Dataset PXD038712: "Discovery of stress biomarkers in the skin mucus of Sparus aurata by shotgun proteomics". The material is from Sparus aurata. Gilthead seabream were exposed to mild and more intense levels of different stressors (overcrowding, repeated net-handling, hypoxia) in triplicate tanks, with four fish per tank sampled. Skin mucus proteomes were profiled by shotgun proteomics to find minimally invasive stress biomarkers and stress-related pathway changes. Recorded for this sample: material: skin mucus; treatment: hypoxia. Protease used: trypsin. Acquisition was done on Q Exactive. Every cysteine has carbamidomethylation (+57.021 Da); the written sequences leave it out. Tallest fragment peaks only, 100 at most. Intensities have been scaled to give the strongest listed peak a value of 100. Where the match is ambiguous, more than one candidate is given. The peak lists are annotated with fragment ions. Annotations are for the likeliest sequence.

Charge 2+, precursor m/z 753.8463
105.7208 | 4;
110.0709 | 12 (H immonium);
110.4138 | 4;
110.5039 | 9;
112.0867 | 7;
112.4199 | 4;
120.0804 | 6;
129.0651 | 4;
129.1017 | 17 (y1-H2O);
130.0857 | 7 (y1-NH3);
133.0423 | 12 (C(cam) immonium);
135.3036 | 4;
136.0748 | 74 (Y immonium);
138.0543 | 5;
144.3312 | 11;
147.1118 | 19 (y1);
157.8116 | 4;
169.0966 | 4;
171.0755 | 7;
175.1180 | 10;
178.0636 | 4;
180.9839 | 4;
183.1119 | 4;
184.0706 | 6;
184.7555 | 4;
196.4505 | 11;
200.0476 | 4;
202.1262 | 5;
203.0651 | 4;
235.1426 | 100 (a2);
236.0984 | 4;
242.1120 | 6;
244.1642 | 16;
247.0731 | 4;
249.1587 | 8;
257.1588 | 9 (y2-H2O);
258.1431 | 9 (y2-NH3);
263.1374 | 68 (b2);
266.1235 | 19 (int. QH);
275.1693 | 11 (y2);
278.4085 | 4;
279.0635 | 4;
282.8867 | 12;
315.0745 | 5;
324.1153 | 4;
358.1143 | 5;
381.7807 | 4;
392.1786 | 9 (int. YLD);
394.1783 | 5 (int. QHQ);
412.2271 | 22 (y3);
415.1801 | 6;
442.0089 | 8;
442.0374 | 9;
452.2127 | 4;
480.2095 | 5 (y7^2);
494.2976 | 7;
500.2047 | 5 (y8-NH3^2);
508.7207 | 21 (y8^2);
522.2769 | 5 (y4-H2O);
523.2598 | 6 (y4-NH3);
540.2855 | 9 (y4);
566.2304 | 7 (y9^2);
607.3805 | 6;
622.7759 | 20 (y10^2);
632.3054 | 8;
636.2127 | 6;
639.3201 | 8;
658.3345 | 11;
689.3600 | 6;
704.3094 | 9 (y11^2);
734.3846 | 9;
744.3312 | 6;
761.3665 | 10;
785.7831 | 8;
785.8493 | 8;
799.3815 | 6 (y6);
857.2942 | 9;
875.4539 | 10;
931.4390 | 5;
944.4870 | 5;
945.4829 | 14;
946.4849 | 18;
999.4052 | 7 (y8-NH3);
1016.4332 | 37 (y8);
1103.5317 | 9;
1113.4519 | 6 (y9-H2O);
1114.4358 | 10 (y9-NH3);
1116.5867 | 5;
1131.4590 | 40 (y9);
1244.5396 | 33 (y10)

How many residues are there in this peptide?
A total of 12 residues.

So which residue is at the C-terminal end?
The residue is lysine (K).

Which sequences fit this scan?
#1 VYLDGCCVQHQK - 99%

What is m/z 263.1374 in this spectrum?
That's b2 at m/z 263.1374, in other words the first 2 residues (VY), charge 1+.

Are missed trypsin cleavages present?
Missed sites: 0.

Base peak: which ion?
The peak at m/z 235.1426 is assigned to a2, which represents the first 2 residues (VY), charge 1+, minus CO.

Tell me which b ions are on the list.
b2.